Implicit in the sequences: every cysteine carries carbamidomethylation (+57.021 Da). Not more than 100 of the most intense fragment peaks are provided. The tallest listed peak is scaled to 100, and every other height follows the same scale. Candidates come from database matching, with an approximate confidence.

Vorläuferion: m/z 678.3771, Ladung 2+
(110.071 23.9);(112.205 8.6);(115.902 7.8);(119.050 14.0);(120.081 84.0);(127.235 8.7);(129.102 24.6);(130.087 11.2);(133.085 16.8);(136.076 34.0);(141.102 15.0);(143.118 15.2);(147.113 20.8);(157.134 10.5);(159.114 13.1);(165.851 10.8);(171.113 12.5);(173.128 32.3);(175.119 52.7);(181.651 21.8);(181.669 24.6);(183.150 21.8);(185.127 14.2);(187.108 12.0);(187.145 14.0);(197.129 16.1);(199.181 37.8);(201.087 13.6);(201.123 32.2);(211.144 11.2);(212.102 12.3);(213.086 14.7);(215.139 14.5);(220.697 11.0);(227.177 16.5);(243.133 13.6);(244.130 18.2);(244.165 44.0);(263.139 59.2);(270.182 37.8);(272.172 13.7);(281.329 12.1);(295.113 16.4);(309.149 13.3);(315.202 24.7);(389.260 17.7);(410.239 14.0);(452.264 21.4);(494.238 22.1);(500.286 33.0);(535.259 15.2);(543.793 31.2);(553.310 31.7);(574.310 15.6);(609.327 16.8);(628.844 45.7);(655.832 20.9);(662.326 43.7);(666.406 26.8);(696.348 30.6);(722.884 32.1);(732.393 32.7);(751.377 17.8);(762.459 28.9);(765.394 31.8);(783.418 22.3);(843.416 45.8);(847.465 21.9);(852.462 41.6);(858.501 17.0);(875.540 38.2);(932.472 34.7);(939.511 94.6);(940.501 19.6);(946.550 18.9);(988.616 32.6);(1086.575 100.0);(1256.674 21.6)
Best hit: VGIFSWITHAPK
Confidence in the match: 99%
Mods: none
Formula: C66H98N16O15
Bonds covered: 10 of 11
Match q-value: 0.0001
Protein match: Replicative DNA helicase DnaB (dnaB, P9WMR3)
Taxon: Mycobacterium tuberculosis
Order taken from the database: G2-I3
Interpreted peaks: 147.11 y1; 244.17 y2; 315.20 y3; 452.26 y4; 553.31 y5; 666.41 y6; 852.46 y7; 939.51 y8; 1086.58 y9; 543.79 y9++; 1256.67 y11; 628.84 y11++; 270.18 b3; 130.09 y1-NH3; 129.10 a2; 110.07 imm. H; 120.08 imm. F

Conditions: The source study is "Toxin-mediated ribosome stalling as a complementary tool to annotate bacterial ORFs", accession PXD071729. Sample from Mycobacterium tuberculosis H37Rv. The digest was prepared with trypsin. Measurements were performed with Orbitrap Eclipse as the instrument.